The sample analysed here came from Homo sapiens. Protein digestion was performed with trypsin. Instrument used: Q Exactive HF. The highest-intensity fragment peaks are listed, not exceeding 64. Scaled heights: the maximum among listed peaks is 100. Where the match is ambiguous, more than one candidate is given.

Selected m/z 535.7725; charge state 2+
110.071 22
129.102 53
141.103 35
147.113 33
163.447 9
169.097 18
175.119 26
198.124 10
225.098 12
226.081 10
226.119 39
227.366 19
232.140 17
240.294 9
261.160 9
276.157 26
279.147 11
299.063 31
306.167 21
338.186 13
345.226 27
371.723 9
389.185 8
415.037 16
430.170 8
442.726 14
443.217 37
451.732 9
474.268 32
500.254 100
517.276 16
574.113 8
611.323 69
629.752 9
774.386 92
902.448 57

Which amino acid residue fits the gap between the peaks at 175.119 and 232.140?
The difference is 57.021, which corresponds to glycine (G), residue mass 57.021.

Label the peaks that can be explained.
175.119 is y_1 +R; 232.140 is y_2 +G; 345.226 is y_3 +I; 474.268 is y_4 +E; 611.323 is y_5 +H; 306.167 is y_5^2; 774.386 is y_6 +Y; 902.448 is y_7 +Q; 451.732 is y_7^2; 500.254 is y_8^2 +P; 169.097 is b_2 +AP; 442.726 is y_7-18^2; 443.217 is y_7-17^2; 279.147 is b_3-18; 141.103 is a_2; 198.124 is internal PQ-28; 226.119 is internal PQ; 389.185 is internal PQY; 430.170 is internal YHE; 110.071 is immonium H

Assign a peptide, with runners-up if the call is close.
#1 APQYHEIGR (99%)

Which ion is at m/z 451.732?
That's y_7^2 at m/z 451.732, in other words the last 7 residues (QYHEIGR), charge 2+.